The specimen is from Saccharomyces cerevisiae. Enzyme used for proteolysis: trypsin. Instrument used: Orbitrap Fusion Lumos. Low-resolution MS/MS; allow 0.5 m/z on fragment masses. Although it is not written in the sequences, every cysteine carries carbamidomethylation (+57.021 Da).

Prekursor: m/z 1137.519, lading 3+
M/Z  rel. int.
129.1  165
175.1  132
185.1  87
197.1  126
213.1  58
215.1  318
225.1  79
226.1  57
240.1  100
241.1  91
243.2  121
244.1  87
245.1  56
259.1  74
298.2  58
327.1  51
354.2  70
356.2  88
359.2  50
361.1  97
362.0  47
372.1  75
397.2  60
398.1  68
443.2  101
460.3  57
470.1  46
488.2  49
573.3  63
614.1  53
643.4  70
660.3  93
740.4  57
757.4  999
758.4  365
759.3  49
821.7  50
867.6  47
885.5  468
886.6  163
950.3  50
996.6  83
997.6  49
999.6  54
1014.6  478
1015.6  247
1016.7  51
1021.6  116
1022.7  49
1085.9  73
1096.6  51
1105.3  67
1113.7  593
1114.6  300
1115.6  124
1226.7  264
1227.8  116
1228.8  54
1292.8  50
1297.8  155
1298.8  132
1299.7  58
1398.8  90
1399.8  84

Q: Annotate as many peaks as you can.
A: 175.1 is y1, 215.1 is a2, 225.1 is b2-H2O, 243.2 is b2, 354.2 is b3-H2O, 361.1 is y3, 372.1 is b3, 443.2 is y4-NH3 or y8^2, 460.3 is y4, 573.3 is y5, 614.1 is y11^2, 643.4 is y6-NH3, 660.3 is y6, 740.4 is y7-NH3, 757.4 is y7, 758.4 is y7 M+1, 821.7 is y15^2, 885.5 is y8, 886.6 is y8 M+1, 996.6 is y9-H2O, 1014.6 is y9, 1015.6 is y9 M+1, 1021.6 is y19^2, 1096.6 is y10-NH3, 1113.7 is y10, 1114.6 is y10 M+1, 1226.7 is y11, 1227.8 is y11 M+1, 1297.8 is y12, 1298.8 is y12 M+1, 1398.8 is y13, 1399.8 is y13 M+1

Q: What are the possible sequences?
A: EIEEDNS(+79.97)DNDKGVDENETAIVEKPSLVGER - 98%

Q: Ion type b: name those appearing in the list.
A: b2 and b3.

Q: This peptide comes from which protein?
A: Transcription factor TFIIIB component B'' (BDP1, P46678), residues 43 to 72.

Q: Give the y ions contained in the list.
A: y1, y3, y4, y5, y6, y7, y8, y9, y10, y11, y12, y13, y15 and y19.

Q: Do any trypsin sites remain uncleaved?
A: 1, located after K11.